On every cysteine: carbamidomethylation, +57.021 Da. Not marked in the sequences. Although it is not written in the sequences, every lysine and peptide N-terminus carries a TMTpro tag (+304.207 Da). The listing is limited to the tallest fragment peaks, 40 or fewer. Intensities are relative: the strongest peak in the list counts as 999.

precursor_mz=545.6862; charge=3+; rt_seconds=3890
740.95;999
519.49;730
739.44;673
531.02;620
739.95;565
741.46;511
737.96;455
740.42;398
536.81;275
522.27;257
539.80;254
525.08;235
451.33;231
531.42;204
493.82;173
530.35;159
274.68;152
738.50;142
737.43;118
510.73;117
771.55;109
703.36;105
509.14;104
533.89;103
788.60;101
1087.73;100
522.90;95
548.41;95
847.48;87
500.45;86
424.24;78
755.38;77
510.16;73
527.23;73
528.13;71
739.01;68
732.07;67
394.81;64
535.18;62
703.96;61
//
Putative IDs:
* RLTLPTTPK	near certain
Chemical formula: C62[13C]14H133N15[15N]4O19; Monoisotopic mass: 1634.0376 Da; Error: -0.5 ppm; Share of listed intensity explained: 25%; Cleavages seen: 5 of 8; From protein: NTP pyrophosphohydrolase MazG putative catalytic core domain-containing protein (KY5_2578, A0A291Q7U5); Residues: 100-108; Species: Streptomyces formicae; Order not shown by the fragments: R1-L2, T3-L4, P5-T6
Peaks accounted for: 531.02 y7++, 539.80 parent-H2O+++, 451.33 y1+, 493.82 b6++, 530.35 y2-H2O+, 274.68 y2++, 771.55 b4-NH3+, 788.60 b4+, 1087.73 b7+, 548.41 y2+, 847.48 y5+, 424.24 y5++, 394.81 b4++

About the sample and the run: Sample source (organism): Streptomyces formicae. Protease: trypsin. Mass spectrometer: Orbitrap Eclipse. Fragmentation method: CID. Fragments were measured at unit resolution, so match them within 0.5 m/z.